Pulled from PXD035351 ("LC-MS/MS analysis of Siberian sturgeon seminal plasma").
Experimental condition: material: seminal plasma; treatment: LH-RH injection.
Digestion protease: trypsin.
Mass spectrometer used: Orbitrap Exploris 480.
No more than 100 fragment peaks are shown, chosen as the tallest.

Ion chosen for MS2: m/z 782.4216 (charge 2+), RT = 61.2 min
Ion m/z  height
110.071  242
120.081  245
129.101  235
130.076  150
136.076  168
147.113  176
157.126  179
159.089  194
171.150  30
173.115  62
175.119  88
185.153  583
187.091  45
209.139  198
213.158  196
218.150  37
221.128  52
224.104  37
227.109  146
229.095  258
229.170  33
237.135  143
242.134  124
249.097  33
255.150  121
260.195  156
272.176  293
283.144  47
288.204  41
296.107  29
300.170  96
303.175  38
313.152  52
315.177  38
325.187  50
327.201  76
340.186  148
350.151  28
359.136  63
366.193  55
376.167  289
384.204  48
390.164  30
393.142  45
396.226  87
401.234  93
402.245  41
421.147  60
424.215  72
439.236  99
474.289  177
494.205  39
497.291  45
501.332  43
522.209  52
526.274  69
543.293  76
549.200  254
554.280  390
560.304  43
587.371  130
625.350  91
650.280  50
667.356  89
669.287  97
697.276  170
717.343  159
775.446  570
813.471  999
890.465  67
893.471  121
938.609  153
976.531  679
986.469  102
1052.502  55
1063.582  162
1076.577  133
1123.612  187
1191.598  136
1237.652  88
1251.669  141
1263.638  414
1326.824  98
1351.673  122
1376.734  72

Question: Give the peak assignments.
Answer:
147.113: y1 +K
260.195: y2 +I
474.289: y4 +VD
587.371: y5 +I
813.471: y7 +PE
976.531: y8 +Y
1123.612: y9 +F
1237.652: y10 +N
1351.673: y11 +N
213.158: b2 +LV
327.201: b3 +N
129.101: y1-H2O
424.215: b4-NH3
340.186: internal PEI
390.164: internal YPE
554.280: internal PEIVD
120.081: imm(F)
136.076: imm(Y)

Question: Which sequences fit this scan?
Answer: LVNNFYPEIVDIK
Conf.: 0.99

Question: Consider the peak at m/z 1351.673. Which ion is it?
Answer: The ion y11 accounts for m/z 1351.673: the last 11 residues (NNFYPEIVDIK), charge 1+.